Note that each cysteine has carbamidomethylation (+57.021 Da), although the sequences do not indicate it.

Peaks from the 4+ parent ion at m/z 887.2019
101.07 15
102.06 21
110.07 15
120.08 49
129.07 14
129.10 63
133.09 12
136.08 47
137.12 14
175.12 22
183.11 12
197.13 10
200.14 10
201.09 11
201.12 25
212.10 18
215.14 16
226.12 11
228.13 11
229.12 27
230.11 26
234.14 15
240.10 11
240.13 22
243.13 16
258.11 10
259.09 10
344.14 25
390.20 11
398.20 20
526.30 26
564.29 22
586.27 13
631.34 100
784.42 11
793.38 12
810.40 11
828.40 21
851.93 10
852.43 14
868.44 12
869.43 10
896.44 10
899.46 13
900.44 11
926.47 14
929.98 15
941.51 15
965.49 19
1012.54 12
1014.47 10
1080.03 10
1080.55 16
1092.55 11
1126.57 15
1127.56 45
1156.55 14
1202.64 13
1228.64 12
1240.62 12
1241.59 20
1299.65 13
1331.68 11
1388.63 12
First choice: IDDLEKNIADLM(ox)TQAGVEELESENKIPATQKS (0.99)
Modified residues: oxidation on M12
Calculated mass: 3544.7454 Da
Mass error: +9.3 ppm
What each peak is:
mz,ion
101.07,imm. Q
102.06,imm. E
201.12,a(2)+
228.13,int. AGV
229.12,b(2)+
234.14,y(2)+
344.14,b(3)+
398.20,int. PATQ
526.30,int. PATQK
564.29,b(10)++
586.27,b(5)+
631.34,y(6)+
810.40,b(7)-H2O+
828.40,b(7)+
851.93,y(15)++
852.43,y(15)++ iso1
929.98,y(17)++
941.51,b(8)+
965.49,y(18)++
1012.54,b(9)+
1080.03,y(20)++
1127.56,b(10)+
1202.64,y(11)+
1240.62,b(11)+
1331.68,y(12)+

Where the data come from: The origin of the sample is Homo sapiens. Sample conditions: material: breast tumour tissue (FFPE) spiked with super-SILAC mix. Note that fragmentation was by HCD.